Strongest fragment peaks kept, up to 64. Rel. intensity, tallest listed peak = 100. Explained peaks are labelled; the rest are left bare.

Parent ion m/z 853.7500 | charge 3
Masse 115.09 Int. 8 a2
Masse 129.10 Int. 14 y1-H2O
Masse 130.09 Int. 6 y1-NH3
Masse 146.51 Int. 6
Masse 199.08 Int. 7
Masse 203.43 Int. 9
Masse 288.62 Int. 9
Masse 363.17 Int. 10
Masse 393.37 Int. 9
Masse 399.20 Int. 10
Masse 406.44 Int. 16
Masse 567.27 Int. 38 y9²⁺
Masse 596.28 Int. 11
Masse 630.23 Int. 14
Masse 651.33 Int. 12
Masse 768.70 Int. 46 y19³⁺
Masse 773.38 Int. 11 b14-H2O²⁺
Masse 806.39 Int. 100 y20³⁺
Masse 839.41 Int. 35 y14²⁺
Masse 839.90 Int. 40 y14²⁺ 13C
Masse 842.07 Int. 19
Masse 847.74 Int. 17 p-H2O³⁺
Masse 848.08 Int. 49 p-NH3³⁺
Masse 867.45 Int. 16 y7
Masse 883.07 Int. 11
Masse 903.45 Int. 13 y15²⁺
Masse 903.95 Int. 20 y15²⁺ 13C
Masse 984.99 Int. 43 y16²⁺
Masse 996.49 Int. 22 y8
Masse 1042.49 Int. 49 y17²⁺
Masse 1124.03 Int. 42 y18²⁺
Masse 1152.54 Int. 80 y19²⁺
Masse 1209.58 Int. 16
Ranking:
- AALGYDYKGETEKHESQRDYAK | good, 90%
Modifications: none
Elemental formula: C111H167N31O39
Mass error: +9.5 ppm
Bonds covered: 10 of 21
Source protein: Hematopoietic lineage cell-specific protein (HCLS1, P14317)
Stretches of unproven order: G9-K13, S16-K22

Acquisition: The specimen is from Homo sapiens. The proteins were cleaved with trypsin. Fragmentation technique: HCD.